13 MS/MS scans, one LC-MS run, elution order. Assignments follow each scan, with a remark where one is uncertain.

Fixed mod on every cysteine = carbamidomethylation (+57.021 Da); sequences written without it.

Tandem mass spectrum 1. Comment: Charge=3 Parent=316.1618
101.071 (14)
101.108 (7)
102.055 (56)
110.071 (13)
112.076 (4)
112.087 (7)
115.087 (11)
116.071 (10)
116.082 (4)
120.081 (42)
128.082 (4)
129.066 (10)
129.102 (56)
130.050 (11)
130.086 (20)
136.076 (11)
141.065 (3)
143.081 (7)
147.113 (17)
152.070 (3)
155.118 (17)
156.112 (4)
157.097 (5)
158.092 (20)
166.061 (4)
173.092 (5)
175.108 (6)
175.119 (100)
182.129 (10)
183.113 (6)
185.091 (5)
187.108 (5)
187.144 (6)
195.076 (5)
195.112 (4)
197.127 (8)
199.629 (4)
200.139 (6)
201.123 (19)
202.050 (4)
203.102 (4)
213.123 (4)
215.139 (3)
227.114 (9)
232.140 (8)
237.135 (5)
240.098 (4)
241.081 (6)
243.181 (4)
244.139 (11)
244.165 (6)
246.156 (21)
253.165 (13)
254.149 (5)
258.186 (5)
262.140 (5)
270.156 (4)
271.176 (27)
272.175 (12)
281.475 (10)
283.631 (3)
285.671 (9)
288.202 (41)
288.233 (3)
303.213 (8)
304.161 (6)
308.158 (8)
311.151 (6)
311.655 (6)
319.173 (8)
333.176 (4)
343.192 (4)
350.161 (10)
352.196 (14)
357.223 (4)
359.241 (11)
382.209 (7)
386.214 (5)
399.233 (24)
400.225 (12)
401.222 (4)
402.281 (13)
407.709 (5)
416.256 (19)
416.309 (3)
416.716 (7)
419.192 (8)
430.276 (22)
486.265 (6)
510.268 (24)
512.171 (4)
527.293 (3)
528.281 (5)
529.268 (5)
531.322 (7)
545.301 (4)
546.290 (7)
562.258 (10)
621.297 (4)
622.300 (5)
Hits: no reliable match

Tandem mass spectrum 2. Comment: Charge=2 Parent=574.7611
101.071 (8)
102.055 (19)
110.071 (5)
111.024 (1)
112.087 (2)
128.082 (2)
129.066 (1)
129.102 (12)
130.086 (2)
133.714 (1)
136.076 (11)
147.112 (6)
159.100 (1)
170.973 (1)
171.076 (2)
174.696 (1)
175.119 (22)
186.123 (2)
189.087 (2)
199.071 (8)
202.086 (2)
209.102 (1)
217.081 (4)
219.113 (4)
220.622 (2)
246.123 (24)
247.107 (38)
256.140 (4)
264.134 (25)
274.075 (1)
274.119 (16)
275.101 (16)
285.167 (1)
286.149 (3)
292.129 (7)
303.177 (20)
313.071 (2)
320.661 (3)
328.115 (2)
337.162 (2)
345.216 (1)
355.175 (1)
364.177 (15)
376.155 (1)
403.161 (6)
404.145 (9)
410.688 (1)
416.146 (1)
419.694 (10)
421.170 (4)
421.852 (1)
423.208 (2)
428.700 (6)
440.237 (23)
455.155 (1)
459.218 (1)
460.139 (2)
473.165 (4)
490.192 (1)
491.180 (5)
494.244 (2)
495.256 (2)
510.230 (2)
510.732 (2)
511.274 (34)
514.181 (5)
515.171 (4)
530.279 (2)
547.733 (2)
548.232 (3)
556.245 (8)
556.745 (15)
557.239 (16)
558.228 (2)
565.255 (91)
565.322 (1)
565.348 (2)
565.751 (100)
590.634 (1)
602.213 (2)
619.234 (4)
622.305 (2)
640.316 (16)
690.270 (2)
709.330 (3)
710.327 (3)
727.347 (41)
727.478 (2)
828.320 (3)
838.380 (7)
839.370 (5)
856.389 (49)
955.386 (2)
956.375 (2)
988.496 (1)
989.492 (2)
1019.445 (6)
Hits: not identified

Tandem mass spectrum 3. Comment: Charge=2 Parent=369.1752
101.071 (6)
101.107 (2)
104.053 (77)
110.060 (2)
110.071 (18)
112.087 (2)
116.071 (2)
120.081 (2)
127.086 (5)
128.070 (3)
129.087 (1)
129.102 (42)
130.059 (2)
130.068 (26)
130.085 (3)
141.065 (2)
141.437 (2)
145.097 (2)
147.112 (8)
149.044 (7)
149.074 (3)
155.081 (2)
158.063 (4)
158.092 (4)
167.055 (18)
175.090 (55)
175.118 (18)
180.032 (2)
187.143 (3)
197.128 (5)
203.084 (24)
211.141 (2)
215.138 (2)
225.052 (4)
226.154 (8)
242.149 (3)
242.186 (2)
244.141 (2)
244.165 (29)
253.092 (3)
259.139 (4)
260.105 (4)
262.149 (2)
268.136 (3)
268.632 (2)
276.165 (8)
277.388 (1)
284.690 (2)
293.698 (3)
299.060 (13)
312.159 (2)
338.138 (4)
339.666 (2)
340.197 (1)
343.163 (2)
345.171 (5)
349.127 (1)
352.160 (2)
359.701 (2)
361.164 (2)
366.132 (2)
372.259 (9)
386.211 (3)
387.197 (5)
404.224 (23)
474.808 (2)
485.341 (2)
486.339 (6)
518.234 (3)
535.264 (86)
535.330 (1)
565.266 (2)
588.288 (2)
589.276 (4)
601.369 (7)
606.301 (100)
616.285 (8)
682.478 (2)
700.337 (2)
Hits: none found

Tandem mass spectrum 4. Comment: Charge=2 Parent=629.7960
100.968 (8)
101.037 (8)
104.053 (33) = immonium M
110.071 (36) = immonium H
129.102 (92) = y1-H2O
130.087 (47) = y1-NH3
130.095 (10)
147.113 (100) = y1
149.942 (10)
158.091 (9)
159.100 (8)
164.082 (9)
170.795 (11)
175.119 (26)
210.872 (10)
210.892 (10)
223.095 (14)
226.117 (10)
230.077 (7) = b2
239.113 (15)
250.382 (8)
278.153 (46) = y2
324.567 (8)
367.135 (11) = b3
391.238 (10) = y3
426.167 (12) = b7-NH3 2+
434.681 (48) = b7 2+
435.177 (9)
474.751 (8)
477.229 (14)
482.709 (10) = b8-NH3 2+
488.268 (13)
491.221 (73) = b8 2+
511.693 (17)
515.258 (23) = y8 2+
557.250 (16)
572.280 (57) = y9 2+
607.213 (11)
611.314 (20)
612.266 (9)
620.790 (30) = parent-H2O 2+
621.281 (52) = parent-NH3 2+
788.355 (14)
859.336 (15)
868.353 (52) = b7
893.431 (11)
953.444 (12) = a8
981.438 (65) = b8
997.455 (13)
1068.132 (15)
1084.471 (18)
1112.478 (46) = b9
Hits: {"DNHSREELMK": "very likely"}
Calculated mass: 1257.5772 Da; Explained intensity: 69%; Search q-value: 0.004; Species: Marchantia polymorpha

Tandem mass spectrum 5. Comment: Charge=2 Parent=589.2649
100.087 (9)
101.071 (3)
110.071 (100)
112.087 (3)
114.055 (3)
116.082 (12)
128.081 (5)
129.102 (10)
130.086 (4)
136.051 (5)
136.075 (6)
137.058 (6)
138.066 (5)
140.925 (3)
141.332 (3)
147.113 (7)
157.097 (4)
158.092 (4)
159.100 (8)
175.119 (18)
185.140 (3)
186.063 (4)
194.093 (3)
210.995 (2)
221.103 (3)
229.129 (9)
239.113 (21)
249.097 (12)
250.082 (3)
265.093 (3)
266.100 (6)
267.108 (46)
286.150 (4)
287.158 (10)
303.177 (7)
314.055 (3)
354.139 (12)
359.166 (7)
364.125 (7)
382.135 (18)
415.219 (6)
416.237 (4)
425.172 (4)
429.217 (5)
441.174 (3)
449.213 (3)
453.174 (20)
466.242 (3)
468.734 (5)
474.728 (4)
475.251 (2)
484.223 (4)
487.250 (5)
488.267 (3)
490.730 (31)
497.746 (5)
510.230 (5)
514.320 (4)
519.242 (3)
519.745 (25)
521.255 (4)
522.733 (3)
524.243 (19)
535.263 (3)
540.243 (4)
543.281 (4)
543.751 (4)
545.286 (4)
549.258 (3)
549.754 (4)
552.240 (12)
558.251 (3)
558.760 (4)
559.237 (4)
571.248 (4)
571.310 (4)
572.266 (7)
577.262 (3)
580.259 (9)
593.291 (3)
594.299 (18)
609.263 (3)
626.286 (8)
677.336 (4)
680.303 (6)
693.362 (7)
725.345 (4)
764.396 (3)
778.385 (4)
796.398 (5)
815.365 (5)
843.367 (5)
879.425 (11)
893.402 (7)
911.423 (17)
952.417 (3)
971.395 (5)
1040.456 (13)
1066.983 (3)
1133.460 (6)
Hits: unidentified

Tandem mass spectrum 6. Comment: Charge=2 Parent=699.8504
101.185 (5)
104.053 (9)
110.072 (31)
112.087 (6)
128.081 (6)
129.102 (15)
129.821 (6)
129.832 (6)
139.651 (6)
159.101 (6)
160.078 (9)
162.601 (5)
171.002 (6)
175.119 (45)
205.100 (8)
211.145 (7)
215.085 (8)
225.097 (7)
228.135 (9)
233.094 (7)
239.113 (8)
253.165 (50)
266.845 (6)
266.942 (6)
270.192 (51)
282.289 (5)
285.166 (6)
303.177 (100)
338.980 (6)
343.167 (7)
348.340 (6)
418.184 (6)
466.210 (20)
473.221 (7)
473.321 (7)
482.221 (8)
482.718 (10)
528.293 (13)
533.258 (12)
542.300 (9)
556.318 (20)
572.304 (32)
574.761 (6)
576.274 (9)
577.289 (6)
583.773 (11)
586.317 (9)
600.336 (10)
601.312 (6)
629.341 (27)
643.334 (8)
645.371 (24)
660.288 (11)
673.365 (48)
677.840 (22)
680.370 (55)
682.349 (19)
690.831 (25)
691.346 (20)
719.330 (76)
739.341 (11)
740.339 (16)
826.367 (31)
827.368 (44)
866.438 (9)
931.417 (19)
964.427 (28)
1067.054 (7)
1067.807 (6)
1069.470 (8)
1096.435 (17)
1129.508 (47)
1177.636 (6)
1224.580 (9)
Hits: not identified

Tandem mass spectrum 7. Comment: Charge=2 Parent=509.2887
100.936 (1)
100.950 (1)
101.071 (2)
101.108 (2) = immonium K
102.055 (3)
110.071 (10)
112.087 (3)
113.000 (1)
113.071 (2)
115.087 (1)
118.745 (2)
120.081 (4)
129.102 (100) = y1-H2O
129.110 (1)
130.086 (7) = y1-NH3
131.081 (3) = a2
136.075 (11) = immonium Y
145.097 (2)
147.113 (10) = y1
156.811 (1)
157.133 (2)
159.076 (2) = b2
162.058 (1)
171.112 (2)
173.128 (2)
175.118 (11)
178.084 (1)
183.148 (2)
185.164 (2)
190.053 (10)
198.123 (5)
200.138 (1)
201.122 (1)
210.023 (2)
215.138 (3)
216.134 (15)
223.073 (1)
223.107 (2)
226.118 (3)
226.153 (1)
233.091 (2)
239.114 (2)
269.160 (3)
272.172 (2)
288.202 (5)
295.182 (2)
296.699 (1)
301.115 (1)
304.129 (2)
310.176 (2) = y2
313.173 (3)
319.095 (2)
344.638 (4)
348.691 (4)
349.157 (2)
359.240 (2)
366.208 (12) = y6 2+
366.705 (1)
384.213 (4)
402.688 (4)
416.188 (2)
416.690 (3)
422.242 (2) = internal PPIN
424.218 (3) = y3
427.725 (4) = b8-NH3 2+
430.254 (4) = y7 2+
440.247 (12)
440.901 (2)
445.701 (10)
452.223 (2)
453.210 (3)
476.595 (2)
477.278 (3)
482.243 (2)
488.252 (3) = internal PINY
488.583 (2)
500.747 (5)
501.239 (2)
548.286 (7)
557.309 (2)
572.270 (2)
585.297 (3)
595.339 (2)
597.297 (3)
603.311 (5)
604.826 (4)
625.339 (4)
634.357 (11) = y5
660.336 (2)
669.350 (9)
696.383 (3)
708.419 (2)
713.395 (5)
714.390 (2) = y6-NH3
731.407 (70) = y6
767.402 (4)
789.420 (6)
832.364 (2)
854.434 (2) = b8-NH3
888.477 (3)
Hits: {"ASKPPINYK": "very likely"}
Calculated mass: 1016.5655 Da; Explained intensity: 49%; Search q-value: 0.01

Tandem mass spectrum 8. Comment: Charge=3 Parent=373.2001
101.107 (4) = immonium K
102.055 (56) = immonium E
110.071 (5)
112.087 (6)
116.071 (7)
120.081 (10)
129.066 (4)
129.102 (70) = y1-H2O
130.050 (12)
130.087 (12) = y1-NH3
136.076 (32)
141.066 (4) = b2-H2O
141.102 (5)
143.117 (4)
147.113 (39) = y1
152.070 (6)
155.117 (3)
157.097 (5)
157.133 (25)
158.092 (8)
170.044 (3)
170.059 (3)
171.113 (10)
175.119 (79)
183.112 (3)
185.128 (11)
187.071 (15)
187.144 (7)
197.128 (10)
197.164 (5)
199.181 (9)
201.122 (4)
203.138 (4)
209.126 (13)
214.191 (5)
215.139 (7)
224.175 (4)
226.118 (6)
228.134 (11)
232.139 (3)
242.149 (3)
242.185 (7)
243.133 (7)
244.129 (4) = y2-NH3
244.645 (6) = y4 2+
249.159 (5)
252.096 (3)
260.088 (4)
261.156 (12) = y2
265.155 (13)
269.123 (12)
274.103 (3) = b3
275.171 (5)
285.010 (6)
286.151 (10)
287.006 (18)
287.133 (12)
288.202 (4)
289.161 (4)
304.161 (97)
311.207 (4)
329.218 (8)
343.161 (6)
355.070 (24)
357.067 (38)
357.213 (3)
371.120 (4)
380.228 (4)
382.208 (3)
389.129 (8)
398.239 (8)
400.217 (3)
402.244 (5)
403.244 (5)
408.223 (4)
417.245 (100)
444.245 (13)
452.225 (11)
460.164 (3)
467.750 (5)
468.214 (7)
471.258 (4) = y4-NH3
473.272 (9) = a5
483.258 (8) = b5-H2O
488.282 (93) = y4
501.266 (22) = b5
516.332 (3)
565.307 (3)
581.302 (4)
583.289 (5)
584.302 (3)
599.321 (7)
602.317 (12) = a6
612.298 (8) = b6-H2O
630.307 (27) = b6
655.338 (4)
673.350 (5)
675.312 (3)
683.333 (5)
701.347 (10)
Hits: {"TGDKVEVQNK": "likely", "KDIQSELER": "long shot"}
Different peptides fit this precursor.

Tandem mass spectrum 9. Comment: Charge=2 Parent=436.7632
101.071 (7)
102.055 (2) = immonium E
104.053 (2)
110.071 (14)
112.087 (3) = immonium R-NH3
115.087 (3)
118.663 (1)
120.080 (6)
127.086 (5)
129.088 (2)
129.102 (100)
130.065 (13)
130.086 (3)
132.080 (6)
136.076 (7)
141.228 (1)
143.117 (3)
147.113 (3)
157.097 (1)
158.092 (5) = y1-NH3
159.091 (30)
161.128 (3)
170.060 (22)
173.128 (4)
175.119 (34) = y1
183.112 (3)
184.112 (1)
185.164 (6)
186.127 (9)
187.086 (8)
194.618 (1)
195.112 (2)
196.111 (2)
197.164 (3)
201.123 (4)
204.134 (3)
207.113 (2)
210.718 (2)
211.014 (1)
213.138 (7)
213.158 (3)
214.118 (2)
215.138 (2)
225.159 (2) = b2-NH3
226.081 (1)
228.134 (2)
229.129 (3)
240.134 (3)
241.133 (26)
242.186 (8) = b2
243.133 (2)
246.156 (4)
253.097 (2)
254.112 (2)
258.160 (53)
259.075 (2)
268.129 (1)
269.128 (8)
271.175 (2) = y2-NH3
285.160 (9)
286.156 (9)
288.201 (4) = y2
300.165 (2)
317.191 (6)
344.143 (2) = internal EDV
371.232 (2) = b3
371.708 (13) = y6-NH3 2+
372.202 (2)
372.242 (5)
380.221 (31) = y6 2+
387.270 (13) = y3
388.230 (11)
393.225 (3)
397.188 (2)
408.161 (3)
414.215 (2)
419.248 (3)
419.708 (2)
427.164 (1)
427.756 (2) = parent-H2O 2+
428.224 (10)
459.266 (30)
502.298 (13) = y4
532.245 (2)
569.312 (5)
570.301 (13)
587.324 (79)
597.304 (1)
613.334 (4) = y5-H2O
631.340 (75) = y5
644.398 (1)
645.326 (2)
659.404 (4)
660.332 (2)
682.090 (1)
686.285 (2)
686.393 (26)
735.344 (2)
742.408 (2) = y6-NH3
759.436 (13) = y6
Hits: {"LKEDVLR": "very likely"}
Calculated mass: 871.5127 Da; Explained intensity: 26%; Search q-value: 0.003
Probable co-eluting peptide: WVQAAAAR [z=2] - 246.156: y2, 286.156: b2, 317.191: y3, 388.230: y4, 414.215: b3, 459.266: y5, 587.324: y6, 686.393: y7

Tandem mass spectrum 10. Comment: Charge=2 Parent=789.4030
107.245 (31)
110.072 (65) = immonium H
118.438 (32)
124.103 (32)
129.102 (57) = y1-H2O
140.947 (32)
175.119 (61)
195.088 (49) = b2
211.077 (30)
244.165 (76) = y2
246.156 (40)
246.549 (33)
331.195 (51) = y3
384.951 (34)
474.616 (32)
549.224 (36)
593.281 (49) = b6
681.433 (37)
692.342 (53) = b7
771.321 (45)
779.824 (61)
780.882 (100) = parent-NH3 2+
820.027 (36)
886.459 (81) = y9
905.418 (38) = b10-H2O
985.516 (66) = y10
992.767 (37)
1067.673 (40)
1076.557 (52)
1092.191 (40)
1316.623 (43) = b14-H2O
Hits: {"HGNGNLVGSSPVQSPK": "very likely"}
Calculated mass: 1576.7958 Da; Explained intensity: 50%; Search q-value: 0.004

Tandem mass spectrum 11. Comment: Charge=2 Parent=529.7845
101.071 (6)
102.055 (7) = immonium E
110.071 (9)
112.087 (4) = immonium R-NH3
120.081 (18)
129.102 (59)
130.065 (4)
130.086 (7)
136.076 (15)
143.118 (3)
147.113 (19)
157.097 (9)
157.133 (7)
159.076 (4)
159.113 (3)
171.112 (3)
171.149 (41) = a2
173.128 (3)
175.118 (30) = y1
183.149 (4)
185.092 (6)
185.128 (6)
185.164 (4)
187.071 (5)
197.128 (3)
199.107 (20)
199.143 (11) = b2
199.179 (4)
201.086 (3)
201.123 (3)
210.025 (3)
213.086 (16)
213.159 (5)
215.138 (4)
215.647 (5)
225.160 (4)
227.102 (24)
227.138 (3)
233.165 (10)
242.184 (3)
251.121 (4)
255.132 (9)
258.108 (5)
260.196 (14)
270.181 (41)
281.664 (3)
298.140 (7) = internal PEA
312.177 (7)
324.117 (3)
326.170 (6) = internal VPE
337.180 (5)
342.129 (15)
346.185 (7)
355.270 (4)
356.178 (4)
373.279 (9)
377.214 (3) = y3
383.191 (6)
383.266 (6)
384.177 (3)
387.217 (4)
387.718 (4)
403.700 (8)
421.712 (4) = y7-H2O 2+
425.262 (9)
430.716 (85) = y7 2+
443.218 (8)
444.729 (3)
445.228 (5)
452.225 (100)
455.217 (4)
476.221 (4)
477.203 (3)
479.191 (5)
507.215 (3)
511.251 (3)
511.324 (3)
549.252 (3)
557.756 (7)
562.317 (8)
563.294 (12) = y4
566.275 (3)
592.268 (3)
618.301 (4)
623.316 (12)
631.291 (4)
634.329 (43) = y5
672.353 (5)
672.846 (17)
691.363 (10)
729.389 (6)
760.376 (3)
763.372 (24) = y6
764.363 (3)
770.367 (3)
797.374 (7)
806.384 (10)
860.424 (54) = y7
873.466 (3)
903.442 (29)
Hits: {"VVPEAWTTR": "very likely"}
Calculated mass: 1057.5556 Da; Explained intensity: 31%; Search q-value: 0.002

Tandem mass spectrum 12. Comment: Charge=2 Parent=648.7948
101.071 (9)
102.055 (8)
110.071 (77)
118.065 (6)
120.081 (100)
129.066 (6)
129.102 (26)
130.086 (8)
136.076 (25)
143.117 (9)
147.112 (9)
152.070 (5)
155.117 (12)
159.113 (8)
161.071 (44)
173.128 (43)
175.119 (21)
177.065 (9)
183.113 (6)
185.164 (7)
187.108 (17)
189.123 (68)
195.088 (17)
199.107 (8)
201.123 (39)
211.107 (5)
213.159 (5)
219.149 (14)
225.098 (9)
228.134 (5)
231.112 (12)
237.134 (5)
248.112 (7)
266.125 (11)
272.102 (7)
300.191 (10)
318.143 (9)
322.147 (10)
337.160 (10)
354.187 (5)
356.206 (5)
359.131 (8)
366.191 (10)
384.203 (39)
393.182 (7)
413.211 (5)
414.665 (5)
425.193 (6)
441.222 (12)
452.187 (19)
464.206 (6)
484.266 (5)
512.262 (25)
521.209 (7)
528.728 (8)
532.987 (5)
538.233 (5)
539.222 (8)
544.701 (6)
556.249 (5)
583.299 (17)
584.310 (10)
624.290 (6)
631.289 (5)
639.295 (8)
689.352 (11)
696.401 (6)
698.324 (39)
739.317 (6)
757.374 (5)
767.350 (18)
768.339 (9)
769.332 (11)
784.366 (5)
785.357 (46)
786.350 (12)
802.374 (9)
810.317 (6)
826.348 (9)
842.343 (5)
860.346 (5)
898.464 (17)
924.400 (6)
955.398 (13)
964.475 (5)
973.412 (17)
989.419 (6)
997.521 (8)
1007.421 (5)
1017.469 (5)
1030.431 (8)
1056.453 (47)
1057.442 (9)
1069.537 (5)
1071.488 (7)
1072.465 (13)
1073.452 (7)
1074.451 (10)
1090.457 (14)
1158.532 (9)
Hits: no reliable match

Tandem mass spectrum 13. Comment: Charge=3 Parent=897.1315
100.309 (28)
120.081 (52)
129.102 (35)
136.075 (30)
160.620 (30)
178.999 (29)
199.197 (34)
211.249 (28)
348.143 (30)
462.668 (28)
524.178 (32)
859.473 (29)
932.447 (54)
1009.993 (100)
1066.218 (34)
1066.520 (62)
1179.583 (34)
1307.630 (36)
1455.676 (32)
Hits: unidentified

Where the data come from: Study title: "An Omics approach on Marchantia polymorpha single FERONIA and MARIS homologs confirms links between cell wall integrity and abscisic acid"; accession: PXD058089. The analysed material came from Marchantia polymorpha. Recorded for this sample: run type: fraction series; material: thallus with rhizoids; pooled conditions: Tak-1, Tak-2, Mpfer-1, Mpmri-1; extract: strong cation exchange fractionation; fraction: SCX fraction 8. Digestion: trypsin. Instrument: Q Exactive Plus, HCD.